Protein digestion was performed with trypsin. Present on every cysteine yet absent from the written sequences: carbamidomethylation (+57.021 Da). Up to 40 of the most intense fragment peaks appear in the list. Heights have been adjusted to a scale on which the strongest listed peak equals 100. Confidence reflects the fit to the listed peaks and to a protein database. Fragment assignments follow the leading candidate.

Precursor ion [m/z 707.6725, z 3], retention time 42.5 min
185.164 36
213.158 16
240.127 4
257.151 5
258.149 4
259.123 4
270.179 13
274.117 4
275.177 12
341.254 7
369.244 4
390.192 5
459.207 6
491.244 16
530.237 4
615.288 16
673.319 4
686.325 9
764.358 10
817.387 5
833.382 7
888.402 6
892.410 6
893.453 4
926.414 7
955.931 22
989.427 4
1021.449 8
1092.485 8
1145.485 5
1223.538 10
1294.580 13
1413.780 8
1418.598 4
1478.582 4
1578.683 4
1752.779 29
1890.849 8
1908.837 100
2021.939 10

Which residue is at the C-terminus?
Lysine [K].

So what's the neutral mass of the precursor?
Subtract 1.00728 from the m/z and multiply the result by 3: 2119.996 Da.

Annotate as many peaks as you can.
185.16 a2, 213.16 b2, 258.15 y2-NH3, 270.18 b3, 274.12 int. CI, 275.18 y2, 341.25 a4, 369.24 b4, 390.19 y3, 491.24 y4, 615.29 b12^2, 764.36 y6, 833.38 y14^2, 892.41 y7, 926.41 y16^2, 1021.45 y8, 1092.49 y9, 1223.54 y10, 1294.58 y11, 1578.68 y13, 1752.78 y15, 1890.85 y17-H2O, 1908.84 y17, 2021.94 y18

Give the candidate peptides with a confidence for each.
  VIGVSSFHAMAEQCITDQK (confidence 99%)

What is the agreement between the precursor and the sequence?
The computed m/z is 707.6750; the error is therefore -3.5 ppm.